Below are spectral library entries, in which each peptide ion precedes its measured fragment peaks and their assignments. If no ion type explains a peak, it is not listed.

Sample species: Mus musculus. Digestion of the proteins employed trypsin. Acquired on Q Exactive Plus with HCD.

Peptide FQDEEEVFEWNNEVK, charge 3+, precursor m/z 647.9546
147.11 31 = y1
159.09 47 = imm(W)
201.12 14 = internal-EV-CO
217.08 9 = internal-DE-CO
229.09 10 = internal-NN
229.12 10 = internal-EV
244.09 16 = internal-QD
245.08 17 = internal-DE
246.18 15 = y2
249.12 27 = internal-FE-CO
276.13 24 = b2
277.12 25 = internal-FE
343.16 9 = internal-NEV
356.11 10 = internal-DEE-H2O
374.12 17 = internal-DEE
386.69 10 = y6-NH3++
391.16 21 = b3
489.27 22 = y4
503.16 20 = internal-DEEE
520.20 15 = b4
544.21 11 = internal-EWNN
586.28 11 = y5-NH3
603.31 44 = y5
772.35 12 = y6-NH3
778.29 25 = b6
789.39 100 = y6
877.36 12 = b7
900.42 15 = y7-H2O
918.43 47 = y7
1065.50 38 = y8
ID confidence: confident

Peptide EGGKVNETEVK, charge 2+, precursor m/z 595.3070
84.08 44 = imm(K-NH3)
102.06 14 = a1
129.10 100 = y1-H2O
130.09 30 = y1-NH3
147.11 55 = y1
246.18 31 = y2
453.25 13 = b5-H2O
471.26 7 = b5
476.27 9 = y4
530.79 14 = y10++
586.30 60 = precursor-H2O++
586.80 33 = precursor-NH3++
696.33 7 = b7-H2O
719.36 24 = y6
818.43 25 = y7
926.43 12 = b9-H2O
ID confidence: confident

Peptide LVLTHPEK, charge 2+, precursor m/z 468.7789
70.07 18 = imm(P)
72.08 40 = imm(V)
74.06 5 = imm(T)
84.04 7 = imm(E-H2O)
84.08 20 = imm(K-NH3)
86.10 100 = imm(L/I)
102.06 6 = imm(E)
110.07 55 = imm(H)
129.10 21 = y1-H2O
130.09 7 = y1-NH3
147.11 16 = y1
185.16 78 = a2
187.14 5 = internal-LT-CO
197.13 4 = internal-LT-H2O
213.16 25 = b2
215.14 7 = internal-LT
227.10 5 = internal-PE
235.12 4 = internal-HP
258.14 4 = y2-H2O
334.19 7 = internal-LTH-H2O
352.20 18 = internal-LTH
362.70 3 = y6++
373.21 39 = y3
451.27 4 = internal-VLTH
492.26 8 = y4-H2O
510.27 8 = y4
611.31 11 = y5
706.39 4 = y6-H2O
724.40 38 = y6
823.47 8 = y7
ID confidence: confident

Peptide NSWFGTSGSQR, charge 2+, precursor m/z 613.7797
101.07 25 = imm(Q)
120.08 86 = imm(F)
159.09 95 = imm(W)
174.09 10 = a2
175.12 55 = y1
202.08 10 = b2
388.16 34 = b3
635.31 23 = y6
674.32 10 = y7-H2O
692.33 100 = y7
839.40 90 = y8
1025.48 10 = y9
ID confidence: confident

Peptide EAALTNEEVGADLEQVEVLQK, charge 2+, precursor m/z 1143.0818
201.09 16 = b2
215.14 7 = internal-LT
216.10 9 = internal-TN
242.15 9 = internal-LQ
244.09 11 = internal-NE
254.11 10 = b3-H2O
257.16 9 = y2-H2O
258.14 13 = y2-NH3
272.12 41 = b3
275.17 13 = y2
345.14 10 = internal-TNE
357.18 6 = internal-EQV
357.21 9 = a4
367.20 9 = b4-H2O
373.13 11 = internal-NEE
385.21 9 = b4
388.26 34 = y3
468.25 18 = b5-H2O
474.18 11 = internal-TNEE
487.32 27 = y4
582.29 6 = b6-H2O
616.37 37 = y5
711.33 18 = b7-H2O
712.32 16 = b7-NH3
715.44 16 = y6
729.34 10 = b7
840.37 8 = b8-H2O
841.36 10 = b8-NH3
858.38 8 = b8
940.43 6 = b9-NH3
957.45 6 = b9
972.54 15 = y8
1085.63 17 = y9
1200.65 28 = y10
1271.69 18 = y11
1328.71 100 = y12
1427.78 40 = y13
1539.80 6 = y14-NH3
1556.82 25 = y14
1685.86 11 = y15
1799.90 17 = y16
1900.96 15 = y17
ID confidence: confident

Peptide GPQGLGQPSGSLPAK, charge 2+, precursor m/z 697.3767
101.07 38 = imm(Q)
127.09 23 = a2
129.10 19 = y1-H2O
130.09 10 = y1-NH3
141.10 4 = internal-PA-CO
147.11 21 = y1
155.08 18 = b2
169.10 6 = internal-PA
186.09 7 = internal-QG
218.15 8 = y2
226.12 16 = internal-PQ
265.13 7 = b3-H2O
283.14 18 = b3
297.19 7 = y3-H2O
315.20 76 = y3
323.13 6 = b4-NH3
340.16 18 = b4
356.19 6 = internal-QGLG
425.25 27 = a5
428.29 11 = y4
436.22 15 = b5-NH3
442.23 7 = internal-PSGSL
453.25 13 = b5
510.27 7 = b6
572.34 9 = y6
620.32 11 = b7-H2O
638.32 8 = b7
659.37 5 = y7
738.41 5 = y8-H2O
756.43 100 = y8
867.46 10 = y9-NH3
884.48 5 = y9
941.50 62 = y10
1054.59 12 = y11
1079.54 6 = b12
1111.61 41 = y12
1222.64 8 = y13-NH3
1239.67 6 = y13
ID confidence: confident